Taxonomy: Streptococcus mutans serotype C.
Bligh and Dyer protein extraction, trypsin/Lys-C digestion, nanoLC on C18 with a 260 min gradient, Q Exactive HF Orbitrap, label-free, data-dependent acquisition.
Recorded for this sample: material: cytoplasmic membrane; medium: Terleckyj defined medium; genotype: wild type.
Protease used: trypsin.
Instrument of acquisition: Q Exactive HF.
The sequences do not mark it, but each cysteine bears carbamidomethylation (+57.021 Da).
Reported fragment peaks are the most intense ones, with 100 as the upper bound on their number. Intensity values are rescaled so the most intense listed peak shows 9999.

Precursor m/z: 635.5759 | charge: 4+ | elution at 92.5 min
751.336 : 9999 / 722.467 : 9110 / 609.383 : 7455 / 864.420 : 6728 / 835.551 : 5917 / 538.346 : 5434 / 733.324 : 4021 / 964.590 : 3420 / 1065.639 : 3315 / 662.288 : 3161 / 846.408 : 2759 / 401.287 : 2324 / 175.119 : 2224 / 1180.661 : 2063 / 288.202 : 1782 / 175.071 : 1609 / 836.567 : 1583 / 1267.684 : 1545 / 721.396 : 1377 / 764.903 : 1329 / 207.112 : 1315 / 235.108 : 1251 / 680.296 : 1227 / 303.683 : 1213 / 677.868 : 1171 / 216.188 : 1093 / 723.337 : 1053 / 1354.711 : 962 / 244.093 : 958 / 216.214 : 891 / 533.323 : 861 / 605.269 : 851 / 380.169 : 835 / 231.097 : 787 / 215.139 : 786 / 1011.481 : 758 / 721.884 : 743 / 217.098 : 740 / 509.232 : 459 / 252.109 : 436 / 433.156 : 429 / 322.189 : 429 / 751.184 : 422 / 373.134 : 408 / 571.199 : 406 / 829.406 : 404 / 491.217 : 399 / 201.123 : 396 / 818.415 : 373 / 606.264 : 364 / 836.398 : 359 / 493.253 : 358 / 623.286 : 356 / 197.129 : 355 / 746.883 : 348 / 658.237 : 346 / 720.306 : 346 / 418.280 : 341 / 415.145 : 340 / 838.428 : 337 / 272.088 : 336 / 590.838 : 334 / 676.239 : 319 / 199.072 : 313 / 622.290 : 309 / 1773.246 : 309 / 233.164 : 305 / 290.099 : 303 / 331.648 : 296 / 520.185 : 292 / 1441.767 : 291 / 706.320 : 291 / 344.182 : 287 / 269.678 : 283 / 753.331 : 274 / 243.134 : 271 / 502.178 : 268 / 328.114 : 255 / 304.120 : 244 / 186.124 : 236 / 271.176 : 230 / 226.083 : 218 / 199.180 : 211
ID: ELEHNGAIFSSSSDTEILAHLIR [99%]
Calculated monoisotopic mass: 2538.2714 Da
Bond coverage: 20 of 22
Protein match: Amidophosphoribosyltransferase (purF, A0AAX1K2K2)
Taxon: Streptococcus mutans
Observed mass: 2538.274 Da
Fragment annotation: b7 (751.336), y6 (722.467), y5 (609.383), b8 (864.420), y7 (835.551), y4 (538.346), b7-H2O (733.324), y8 (964.590), y9 (1065.639), b6-H2O (662.288), b8-H2O (846.408), y3 (401.287), y1 (175.119), y10 (1180.661), y2 (288.202), int(SS) (175.071), y11 (1267.684), y13^2+ (721.396), y14^2+ (764.903), int(FS-CO) (207.112), int(FS) (235.108), b6 (680.296), y12^2+ (677.868), a7 (723.337), y9^2+ (533.323), b5-H2O (605.269), int(HNGA) (380.169), int(TE) (231.097), a2 (215.139), b9 (1011.481), int(FS-H2O) (217.098), b4 (509.232), int(HN) (252.109), int(SDTE) (433.156), int(LAH) (322.189), b4-H2O (491.217), b5 (623.286), y7^2+ (418.280), y15^2+ (838.428), int(SSD-H2O) (272.088), y10^2+ (590.838), int(SSD) (290.099), b6-H2O^2+ (331.648), y13 (1441.767), a3 (344.182), y4^2+ (269.678), b2 (243.134), y2-NH3 (271.176)